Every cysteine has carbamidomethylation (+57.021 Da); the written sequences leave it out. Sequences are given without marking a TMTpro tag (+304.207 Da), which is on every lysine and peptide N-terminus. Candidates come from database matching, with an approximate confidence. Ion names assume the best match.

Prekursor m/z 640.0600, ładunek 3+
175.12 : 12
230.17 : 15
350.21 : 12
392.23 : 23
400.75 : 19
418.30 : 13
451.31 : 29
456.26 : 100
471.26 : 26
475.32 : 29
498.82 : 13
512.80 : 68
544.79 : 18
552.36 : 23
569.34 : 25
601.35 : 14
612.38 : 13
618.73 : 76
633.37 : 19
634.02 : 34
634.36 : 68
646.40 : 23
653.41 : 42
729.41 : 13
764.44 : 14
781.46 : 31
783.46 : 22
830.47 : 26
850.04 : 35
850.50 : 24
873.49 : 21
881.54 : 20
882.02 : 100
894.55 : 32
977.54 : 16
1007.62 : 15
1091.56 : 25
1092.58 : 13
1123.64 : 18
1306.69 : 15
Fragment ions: 451.31 -> y1 +K, 552.36 -> y2 +T, 653.41 -> y3 +T, 781.46 -> y4 +Q, 894.55 -> y5 +L, 1007.62 -> y6 +L, 646.40 -> b3 +VLE, 783.46 -> b4 +H, 392.23 -> b4^2+, 456.26 -> b5^2+ +Q, 512.80 -> b6^2+ +L, 569.34 -> b7^2+ +L, 633.37 -> b8^2+ +Q, 764.44 -> y4-NH3
Sequence: VLEHQLLQTTK
ID confidence: strong
Modified residues: only the fixed ones
Theoretical neutral mass: 1917.1544 Da
Mass error: +1.9 ppm
Intensity explained: 40%
Protein match: Thioredoxin domain-containing protein 9 (TXNDC9, O14530)
Protein positions: 13-23
Precursor neutral mass: 1917.158 Da
Residues the ladder does not order: V1-E3

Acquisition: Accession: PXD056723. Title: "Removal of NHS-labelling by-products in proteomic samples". The study's record names Homo sapiens and Bos taurus. Conditions of this sample: strain: Expi293; material: cell line tryptic peptides; treatment: Tris quench. The protease used was trypsin. Recorded with HCD fragmentation (instrument: Orbitrap Ascend).